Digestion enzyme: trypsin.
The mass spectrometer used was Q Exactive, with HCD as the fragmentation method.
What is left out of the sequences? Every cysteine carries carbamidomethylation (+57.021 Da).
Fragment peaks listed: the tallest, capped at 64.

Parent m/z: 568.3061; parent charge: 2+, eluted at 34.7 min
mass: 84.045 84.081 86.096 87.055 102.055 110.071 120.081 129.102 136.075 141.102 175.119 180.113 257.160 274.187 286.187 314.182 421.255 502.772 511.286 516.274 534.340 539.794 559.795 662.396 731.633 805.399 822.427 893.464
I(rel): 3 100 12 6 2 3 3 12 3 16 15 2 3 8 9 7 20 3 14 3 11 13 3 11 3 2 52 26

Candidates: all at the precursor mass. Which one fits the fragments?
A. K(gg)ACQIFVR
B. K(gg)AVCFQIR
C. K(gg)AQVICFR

A, namely K(gg)ACQIFVR.

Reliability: firm, 99%
Fragment ions:
mz,ion
175.119,y1
274.187,y2
421.255,y3
534.340,y4
662.396,y5
822.427,y6
893.464,y7
314.182,b2
257.160,y2-NH3
805.399,y6-NH3
286.187,a2
559.795,precursor-NH3^2+
84.045,imm(Q-NH3)
86.096,imm(L/I)
120.081,imm(F)